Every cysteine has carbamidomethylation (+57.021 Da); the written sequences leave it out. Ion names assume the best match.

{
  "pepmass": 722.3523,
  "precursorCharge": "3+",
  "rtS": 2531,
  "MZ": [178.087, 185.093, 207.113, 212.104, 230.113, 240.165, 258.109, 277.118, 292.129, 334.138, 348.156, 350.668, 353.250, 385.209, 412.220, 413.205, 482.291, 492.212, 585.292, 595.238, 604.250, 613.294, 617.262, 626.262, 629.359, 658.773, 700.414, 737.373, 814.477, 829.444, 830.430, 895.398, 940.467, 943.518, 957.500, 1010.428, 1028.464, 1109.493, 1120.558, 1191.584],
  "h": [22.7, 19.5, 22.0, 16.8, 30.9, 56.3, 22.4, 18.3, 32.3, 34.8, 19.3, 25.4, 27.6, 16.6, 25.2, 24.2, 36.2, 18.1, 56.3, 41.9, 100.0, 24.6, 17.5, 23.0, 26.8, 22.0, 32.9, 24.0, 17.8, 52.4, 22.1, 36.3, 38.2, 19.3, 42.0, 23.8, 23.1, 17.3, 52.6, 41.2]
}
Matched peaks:
240.165  y2
353.250  y3
482.291  y4
629.359  y5
829.444  y7
957.500  y8
1120.558  y9
1191.584  y10
230.113  b2
940.467  y8-17
212.104  b2-18
412.220  b4-18
413.205  b4-17
613.294  b6-18
1028.464  b10-17
258.109  internal QE
277.118  internal FE
292.129  internal YQ
348.156  internal EAF
Possible identities:
- QTTVSNSQQAYQEAFEISK[Label:13C(6)] (0.99)
PTMs: a heavy SILAC label on K19; Formula: C86[13C]6H143N25O35; Share of listed intensity explained: 50%; Source protein: 14-3-3 protein beta/alpha (Ywhab, Q9CQV8); Protein positions: 141-159; Species: Mus musculus; Residues the ladder does not order: Q1-T2, T3-Q9, E13-A14, S18-K19

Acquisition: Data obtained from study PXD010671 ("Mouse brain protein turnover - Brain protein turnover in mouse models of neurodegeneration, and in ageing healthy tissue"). Sampled organism(s): Mus musculus. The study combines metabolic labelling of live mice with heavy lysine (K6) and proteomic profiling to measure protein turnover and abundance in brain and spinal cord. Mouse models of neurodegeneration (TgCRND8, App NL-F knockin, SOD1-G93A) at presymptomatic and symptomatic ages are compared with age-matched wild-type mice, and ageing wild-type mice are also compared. Recorded for this sample: medium: heavy lysine (13C6-lysine) diet. Protease used: trypsin. Fragmentation: HCD; instrument: Q Exactive.